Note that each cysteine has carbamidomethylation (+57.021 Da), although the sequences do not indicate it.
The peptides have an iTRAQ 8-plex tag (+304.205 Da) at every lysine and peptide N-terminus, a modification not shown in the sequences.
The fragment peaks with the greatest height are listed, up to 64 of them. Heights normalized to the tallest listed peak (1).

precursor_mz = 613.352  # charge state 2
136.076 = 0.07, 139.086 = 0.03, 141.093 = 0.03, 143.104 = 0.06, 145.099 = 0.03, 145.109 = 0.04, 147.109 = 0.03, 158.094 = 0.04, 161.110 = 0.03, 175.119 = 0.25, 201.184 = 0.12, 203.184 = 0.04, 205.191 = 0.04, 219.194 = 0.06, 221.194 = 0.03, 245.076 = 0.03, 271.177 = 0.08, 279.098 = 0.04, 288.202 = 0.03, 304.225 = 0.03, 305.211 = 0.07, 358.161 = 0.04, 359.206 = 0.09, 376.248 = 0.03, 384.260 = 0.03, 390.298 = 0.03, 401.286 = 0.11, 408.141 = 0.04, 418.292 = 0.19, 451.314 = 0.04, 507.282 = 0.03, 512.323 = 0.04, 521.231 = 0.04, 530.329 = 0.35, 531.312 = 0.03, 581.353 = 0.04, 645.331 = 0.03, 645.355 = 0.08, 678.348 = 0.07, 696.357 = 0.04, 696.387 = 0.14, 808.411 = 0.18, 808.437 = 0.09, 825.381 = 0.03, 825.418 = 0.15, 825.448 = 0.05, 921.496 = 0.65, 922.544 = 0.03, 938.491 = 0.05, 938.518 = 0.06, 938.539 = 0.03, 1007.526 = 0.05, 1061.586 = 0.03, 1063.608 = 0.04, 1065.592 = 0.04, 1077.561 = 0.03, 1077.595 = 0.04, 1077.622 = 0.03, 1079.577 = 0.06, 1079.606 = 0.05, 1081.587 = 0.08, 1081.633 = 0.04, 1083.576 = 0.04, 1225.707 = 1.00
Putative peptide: LYDELLR
Posterior probability: 0.99
PTMs: only the fixed ones
Share of listed intensity explained: 55%
Backbone bonds with an ion: 6 of 6
Source protein: Clusterin (CLU, A0ABI7ZKA1)
Order taken from the database: none
Labelled peaks:
136.076 = 0.07 = imm Y, 139.086 = 0.03 = ?, 141.093 = 0.03 = ?, 143.104 = 0.06 = ?, 145.099 = 0.03 = ?, 145.109 = 0.04 = ?, 147.109 = 0.03 = ?, 158.094 = 0.04 = y1-NH3, 161.110 = 0.03 = ?, 175.119 = 0.25 = y1, 201.184 = 0.12 = ?, 203.184 = 0.04 = ?, 205.191 = 0.04 = ?, 219.194 = 0.06 = ?, 221.194 = 0.03 = ?, 245.076 = 0.03 = ?, 271.177 = 0.08 = y2-NH3, 279.098 = 0.04 = ?, 288.202 = 0.03 = y2, 304.225 = 0.03 = ?, 305.211 = 0.07 = tag ion, 358.161 = 0.04 = DEL internal, 359.206 = 0.09 = ?, 376.248 = 0.03 = ?, 384.260 = 0.03 = y3-NH3, 390.298 = 0.03 = a1, 401.286 = 0.11 = y3, 408.141 = 0.04 = YDE internal, 418.292 = 0.19 = b1, 451.314 = 0.04 = ?, 507.282 = 0.03 = ?, 512.323 = 0.04 = y4-H2O, 521.231 = 0.04 = ?, 530.329 = 0.35 = y4, 531.312 = 0.03 = ?, 581.353 = 0.04 = b2, 645.331 = 0.03 = ?, 645.355 = 0.08 = y5, 678.348 = 0.07 = ?, 696.357 = 0.04 = ?, 696.387 = 0.14 = b3, 808.411 = 0.18 = y6, 808.437 = 0.09 = ?, 825.381 = 0.03 = ?, 825.418 = 0.15 = b4, 825.448 = 0.05 = ?, 921.496 = 0.65 = ?, 922.544 = 0.03 = ?, 938.491 = 0.05 = ?, 938.518 = 0.06 = b5, 938.539 = 0.03 = ?, 1007.526 = 0.05 = ?, 1061.586 = 0.03 = ?, 1063.608 = 0.04 = ?, 1065.592 = 0.04 = ?, 1077.561 = 0.03 = ?, 1077.595 = 0.04 = ?, 1077.622 = 0.03 = ?, 1079.577 = 0.06 = ?, 1079.606 = 0.05 = ?, 1081.587 = 0.08 = ?, 1081.633 = 0.04 = ?, 1083.576 = 0.04 = ?, 1225.707 = 1.00 = p

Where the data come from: Biological source: Felis catus. Recorded for this sample: time: 7 days post-infection. Cleaved with trypsin. Instrument | TripleTOF 5600.